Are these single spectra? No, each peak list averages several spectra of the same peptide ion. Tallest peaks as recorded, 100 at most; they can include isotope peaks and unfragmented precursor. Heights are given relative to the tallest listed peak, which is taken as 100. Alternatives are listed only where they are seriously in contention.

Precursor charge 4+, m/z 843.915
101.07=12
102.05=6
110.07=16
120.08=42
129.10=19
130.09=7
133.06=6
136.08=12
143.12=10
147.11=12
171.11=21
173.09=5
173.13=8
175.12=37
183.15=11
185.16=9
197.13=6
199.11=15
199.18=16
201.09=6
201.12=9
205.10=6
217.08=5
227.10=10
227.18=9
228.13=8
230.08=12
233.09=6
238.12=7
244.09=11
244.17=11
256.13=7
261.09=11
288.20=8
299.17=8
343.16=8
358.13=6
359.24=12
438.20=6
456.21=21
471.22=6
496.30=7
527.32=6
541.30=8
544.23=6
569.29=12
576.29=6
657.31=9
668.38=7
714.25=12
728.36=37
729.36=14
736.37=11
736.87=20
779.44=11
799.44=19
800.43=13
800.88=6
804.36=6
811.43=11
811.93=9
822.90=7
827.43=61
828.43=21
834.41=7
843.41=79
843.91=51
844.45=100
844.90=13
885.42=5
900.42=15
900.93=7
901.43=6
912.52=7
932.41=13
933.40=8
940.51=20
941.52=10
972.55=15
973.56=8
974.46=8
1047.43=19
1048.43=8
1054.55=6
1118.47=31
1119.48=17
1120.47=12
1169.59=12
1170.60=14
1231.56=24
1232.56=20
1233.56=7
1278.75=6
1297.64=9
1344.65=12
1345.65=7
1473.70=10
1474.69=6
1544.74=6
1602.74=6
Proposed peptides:
#1 EREELAVINDQFGAPTGAELLADC(hex)TAHAIR: probable, 90%
Modifications: a hexose on C24 | Monoisotopic mass: 3371.6303 Da | Share of listed intensity explained: 38% | Bonds covered: 13 of 29 | Protein match: dTDP-4-dehydrorhamnose reductase (rfbD, P37760) | Protein positions: 172-201
Peak annotations: [(175.12, "y1"), (288.20, "y2"), (359.24, "y3"), (496.30, "y4"), (668.38, "y6"), (544.23, "b4"), (657.31, "b5"), (728.36, "b6"), (827.43, "b7"), (940.51, "b8"), (1054.55, "b9"), (1169.59, "b10"), (1297.64, "b11"), (576.29, "b10-H2O²⁺"), (102.05, "a1"), (799.44, "a7"), (912.52, "a8"), (843.91, "prec⁴⁺"), (238.12, "int. PTG-H2O"), (256.13, "int. PTG"), (343.16, "int. IND"), (358.13, "int. NDQ"), (456.21, "int. PTGAE"), (471.22, "int. INDQ"), (569.29, "int. PTGAEL"), (101.07, "imm(Q)"), (110.07, "imm(H)"), (120.08, "imm(F)"), (729.36, "b6 M+1"), (800.43, "a7 M+1"), (828.43, "b7 M+1"), (941.52, "b8 M+1"), (1170.60, "b10 M+1")]

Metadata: The sample under study is from Escherichia coli. Note that fragmentation was by HCD.